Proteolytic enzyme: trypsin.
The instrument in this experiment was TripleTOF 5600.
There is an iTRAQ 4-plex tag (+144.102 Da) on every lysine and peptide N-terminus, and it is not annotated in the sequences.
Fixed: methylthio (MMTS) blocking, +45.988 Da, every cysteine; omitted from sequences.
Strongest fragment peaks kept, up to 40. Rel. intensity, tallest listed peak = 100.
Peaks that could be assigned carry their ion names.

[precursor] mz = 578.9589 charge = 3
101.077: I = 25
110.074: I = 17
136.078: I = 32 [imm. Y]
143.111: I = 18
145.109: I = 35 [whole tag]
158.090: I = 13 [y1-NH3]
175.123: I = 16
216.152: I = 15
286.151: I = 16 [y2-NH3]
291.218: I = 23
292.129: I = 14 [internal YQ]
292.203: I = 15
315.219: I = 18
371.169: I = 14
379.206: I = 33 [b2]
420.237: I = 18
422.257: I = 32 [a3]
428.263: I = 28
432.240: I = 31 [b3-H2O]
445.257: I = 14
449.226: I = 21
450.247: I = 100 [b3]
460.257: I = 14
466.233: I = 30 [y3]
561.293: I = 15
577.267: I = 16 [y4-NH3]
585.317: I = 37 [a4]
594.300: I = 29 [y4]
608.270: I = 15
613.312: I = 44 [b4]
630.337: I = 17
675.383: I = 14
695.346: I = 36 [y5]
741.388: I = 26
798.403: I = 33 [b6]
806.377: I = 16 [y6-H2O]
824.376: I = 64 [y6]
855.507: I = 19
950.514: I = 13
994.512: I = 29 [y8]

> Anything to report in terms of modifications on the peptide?
No.

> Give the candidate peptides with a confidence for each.
FSAYQGIETQYQR
Chance of being right: 0.99
Close rivals: -

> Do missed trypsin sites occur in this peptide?
None.

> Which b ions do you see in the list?
b2, b3, b4 and b6.

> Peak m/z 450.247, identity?
m/z 450.247 is identified as b3, representing the first 3 residues (FSA), charge 1+.